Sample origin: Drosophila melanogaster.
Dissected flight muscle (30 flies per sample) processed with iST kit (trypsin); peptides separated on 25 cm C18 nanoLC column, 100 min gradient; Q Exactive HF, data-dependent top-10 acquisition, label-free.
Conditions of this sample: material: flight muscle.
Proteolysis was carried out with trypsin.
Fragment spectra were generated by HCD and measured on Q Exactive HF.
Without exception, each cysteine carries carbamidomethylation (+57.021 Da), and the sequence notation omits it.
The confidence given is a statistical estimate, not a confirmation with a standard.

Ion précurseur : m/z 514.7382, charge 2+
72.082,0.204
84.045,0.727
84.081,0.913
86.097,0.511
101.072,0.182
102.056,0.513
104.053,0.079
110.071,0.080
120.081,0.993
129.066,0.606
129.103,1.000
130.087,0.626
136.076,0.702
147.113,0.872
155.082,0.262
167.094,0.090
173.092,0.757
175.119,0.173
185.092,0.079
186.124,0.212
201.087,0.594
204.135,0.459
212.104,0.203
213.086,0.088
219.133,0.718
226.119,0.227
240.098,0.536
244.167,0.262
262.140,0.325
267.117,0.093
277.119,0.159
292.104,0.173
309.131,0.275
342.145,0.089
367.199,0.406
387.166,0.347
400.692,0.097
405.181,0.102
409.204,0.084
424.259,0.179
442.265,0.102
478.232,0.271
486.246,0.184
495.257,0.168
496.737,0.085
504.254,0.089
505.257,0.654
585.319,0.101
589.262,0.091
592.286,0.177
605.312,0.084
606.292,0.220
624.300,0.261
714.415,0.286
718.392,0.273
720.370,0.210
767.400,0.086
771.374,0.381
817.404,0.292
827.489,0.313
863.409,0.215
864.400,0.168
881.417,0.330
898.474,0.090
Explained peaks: E-H2O immonium at 84.05 | K-NH3 immonium at 84.08 | Q immonium at 101.07 | a1 at 102.06 | F immonium at 120.08 | y1-H2O at 129.10 | y1-NH3 at 130.09 | Y immonium at 136.08 | y1 at 147.11 | y2-H2O at 186.12 | y2 at 204.14 | b2-H2O at 240.10 | y3 at 367.20 | b3-H2O at 387.17 | b3 at 405.18 | y4-NH3 at 478.23 | y4 at 495.26 | y5-H2O at 606.29 | y5 at 624.30 | y6 at 771.37 | y7-H2O at 881.42
Call: EQFEQYGK
Est. probability: 99%
Next best: n/a
Elemental formula: C46H65N11O16
Residues whose order the peaks leave open: E1-Q2